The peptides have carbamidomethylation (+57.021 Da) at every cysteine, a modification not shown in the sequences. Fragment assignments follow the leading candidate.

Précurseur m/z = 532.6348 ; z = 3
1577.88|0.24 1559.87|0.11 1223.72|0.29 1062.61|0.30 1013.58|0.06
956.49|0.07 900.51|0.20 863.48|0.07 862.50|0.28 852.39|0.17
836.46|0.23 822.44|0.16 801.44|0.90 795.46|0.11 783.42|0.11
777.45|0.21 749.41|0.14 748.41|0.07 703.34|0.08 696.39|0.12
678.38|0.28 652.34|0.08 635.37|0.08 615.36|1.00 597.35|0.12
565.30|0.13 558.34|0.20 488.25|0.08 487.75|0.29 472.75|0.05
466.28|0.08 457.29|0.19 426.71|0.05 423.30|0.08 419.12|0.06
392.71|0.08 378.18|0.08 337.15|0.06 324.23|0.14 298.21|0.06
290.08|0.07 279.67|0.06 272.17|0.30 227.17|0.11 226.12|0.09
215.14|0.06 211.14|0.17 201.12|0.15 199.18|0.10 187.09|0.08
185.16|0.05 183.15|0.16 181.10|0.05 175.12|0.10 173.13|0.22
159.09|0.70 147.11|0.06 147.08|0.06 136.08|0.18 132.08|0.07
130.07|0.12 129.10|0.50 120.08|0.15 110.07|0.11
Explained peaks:
m/z 175.12: y1 +R
m/z 272.17: y2 +P
m/z 457.29: y4 +GK
m/z 558.34: y5 +T
m/z 279.67: y5^2
m/z 615.36: y6 +G
m/z 801.44: y7 +W
m/z 900.51: y8 +V
m/z 1013.58: y9 +I
m/z 1223.72: y11 +PL
m/z 187.09: b3^2 +EDK
m/z 696.39: b6 +PLI
m/z 795.46: b7 +V
m/z 597.35: y6-H2O
m/z 783.42: y7-H2O
m/z 392.71: y7-NH3^2
m/z 565.30: b5-H2O
m/z 678.38: b6-H2O
m/z 777.45: b7-H2O
m/z 183.15: internal PL-CO
m/z 199.18: internal LI-CO
m/z 211.14: internal PL
m/z 227.17: internal LI
m/z 324.23: internal PLI
m/z 423.30: internal PLIV
m/z 159.09: imm(W)
Leading candidate: EDKPLIVWGTGKPR
Confidence in the match: confident
Modified residues: none; Elemental formula: C73H118N20O20; Monoisotopic mass: 1594.8831 Da; Matched intensity: 55%; Bonds covered: 9 of 13; Species: Nematostella vectensis; Neutral mass: 1594.883 Da; Stretches of unproven order: E1-K3, P4-L5, G11-K12

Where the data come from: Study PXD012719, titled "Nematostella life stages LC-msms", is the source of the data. Derived from Nematostella vectensis. The digest was prepared with trypsin. Instrument: Q Exactive. Processing: isotope clusters collapsed and converted to charge 1; other peaks left as measured.